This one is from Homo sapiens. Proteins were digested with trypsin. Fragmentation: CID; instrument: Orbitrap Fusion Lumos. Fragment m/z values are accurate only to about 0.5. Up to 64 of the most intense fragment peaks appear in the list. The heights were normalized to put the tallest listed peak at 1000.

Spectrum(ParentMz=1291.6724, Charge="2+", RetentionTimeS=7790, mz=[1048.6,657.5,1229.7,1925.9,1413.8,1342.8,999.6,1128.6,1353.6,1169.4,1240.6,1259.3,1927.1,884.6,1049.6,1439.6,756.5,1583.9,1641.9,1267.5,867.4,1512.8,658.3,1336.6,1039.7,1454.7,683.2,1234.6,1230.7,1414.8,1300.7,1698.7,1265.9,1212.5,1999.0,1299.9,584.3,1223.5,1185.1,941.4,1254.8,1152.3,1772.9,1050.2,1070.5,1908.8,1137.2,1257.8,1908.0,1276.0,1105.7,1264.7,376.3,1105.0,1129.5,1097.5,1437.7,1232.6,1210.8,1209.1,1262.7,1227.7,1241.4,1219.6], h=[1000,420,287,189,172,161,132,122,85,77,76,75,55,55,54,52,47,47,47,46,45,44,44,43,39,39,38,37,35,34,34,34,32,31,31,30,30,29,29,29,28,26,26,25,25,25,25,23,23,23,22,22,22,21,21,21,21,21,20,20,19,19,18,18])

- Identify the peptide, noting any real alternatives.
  {"NVC[+57.0215]LPPEMEVALTEDQVPALK[+229.1629]": 0.99}

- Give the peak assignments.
  376.3 [y1]; 584.3 [b5]; 657.5 [y4]; 658.3 [y4 iso1]; 756.5 [y5]; 867.4 [y6-NH3]; 884.6 [y6]; 941.4 [b8]; 999.6 [y7]; 1048.6 [y17(2+)]; 1070.5 [b9]; 1105.0 [y18(2+)]; 1128.6 [y8]; 1129.5 [y8 iso1]; 1169.4 [b10]; 1185.1 [y19(2+)]; 1223.5 [b11-NH3]; 1229.7 [y9]; 1230.7 [y9 iso1]; 1234.6 [y20(2+)]; 1240.6 [b11]; 1241.4 [b11 iso1]; 1336.6 [b12-NH3]; 1342.8 [y10]; 1353.6 [b12]; 1413.8 [y11]; 1414.8 [y11 iso1]; 1437.7 [b13-NH3]; 1454.7 [b13]; 1512.8 [y12]; 1583.9 [b14]; 1641.9 [y13]; 1698.7 [b15]; 1772.9 [y14]; 1908.0 [b17-H2O]; 1925.9 [b17]; 1999.0 [y16]

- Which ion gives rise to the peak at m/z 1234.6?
  The peak at m/z 1234.6 comes from y20(2+), that is, the last 20 residues (VCLPPEMEVALTEDQVPALK), charge 2+.

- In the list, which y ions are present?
  y1, y4, y5, y6, y7, y8, y9, y10, y11, y12, y13, y14, y16, y17, y18, y19 and y20.